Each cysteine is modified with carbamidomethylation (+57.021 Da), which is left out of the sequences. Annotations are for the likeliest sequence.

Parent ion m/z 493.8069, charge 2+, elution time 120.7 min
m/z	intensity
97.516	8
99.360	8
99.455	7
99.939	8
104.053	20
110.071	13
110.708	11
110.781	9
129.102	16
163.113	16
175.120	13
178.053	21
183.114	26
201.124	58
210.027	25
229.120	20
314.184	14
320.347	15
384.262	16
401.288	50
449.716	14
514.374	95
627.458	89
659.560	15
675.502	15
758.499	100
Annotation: 175.120 [y1+]; 401.288 [y3+]; 514.374 [y4+]; 627.458 [y5+]; 758.499 [y6+]; 229.120 [b2+]; 384.262 [y3-NH3+]; 201.124 [a2+]; 104.053 [immonium M]
Call: EVMLILIR - 99%
Modified residues: none
Molecular formula: C45H83N11O11S
Calculated mass: 985.5994 Da
Explained intensity: 66%
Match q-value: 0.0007
From protein: Splicing factor 3B subunit 1 (SF3B1, O75533)
Taxon: Homo sapiens
Observed mass: 985.599 Da
Residues the ladder does not order: E1-V2

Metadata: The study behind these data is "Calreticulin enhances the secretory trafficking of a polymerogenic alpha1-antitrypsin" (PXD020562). The sample originates from Homo sapiens. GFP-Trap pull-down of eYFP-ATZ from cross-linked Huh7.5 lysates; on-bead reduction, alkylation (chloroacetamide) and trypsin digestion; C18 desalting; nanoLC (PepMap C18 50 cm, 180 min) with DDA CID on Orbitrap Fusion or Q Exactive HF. Sample conditions: strain: Huh7.5; material: hepatoma cells; treatment: transfected with eYFP-ATZ; extract: GFP-Trap pull-down of eYFP-ATZ. Proteins were cut into peptides with trypsin. Fragmented using HCD.